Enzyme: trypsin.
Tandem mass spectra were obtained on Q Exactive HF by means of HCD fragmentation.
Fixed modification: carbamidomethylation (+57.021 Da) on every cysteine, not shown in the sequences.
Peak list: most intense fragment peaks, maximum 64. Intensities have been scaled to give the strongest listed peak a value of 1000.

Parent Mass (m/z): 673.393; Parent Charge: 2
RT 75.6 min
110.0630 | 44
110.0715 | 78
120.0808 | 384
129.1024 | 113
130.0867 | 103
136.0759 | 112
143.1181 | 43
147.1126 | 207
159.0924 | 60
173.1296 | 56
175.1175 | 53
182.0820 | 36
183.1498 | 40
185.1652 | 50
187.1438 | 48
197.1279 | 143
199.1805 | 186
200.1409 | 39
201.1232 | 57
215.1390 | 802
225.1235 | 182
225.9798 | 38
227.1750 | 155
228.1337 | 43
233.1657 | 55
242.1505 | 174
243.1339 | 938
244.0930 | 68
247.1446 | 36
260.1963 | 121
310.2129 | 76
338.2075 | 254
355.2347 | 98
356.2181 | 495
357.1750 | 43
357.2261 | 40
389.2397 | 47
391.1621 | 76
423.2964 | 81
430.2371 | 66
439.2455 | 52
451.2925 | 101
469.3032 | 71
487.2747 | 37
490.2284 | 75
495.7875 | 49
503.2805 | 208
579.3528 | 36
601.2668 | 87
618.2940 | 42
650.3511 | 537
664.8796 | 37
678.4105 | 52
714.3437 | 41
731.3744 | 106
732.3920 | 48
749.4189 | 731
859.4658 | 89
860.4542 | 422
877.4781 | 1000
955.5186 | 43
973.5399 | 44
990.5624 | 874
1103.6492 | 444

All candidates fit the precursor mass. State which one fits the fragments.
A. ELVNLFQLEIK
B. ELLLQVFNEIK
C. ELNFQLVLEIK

(B)

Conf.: 0.99
Matched peaks: 120.0808 -> imm F | 129.1024 -> y_1-H2O | 130.0867 -> y_1-NH3 | 147.1126 -> y_1 | 199.1805 -> int LL-CO | 200.1409 -> int QV-CO | 215.1390 -> a_2 | 225.1235 -> b_2-H2O | 227.1750 -> int LL | 228.1337 -> int QV | 242.1505 -> int LQ | 243.1339 -> b_2 | 244.0930 -> int NE | 247.1446 -> int VF | 260.1963 -> y_2 | 338.2075 -> b_3-H2O | 355.2347 -> int LLQ | 356.2181 -> b_3 | 357.1750 -> int NEI | 389.2397 -> y_3 | 391.1621 -> int FNE | 430.2371 -> y_7-H2O^2 | 439.2455 -> y_7^2 | 451.2925 -> b_4-H2O | 469.3032 -> b_4 | 487.2747 -> y_8-NH3^2 | 490.2284 -> int VFNE | 495.7875 -> y_8^2 | 503.2805 -> y_4 | 579.3528 -> b_5-H2O | 650.3511 -> y_5 | 664.8796 -> p-NH3^2 | 732.3920 -> y_6-NH3 | 749.4189 -> y_6 | 859.4658 -> y_7-H2O | 860.4542 -> y_7-NH3 | 877.4781 -> y_7 | 973.5399 -> y_8-NH3 | 990.5624 -> y_8 | 1103.6492 -> y_9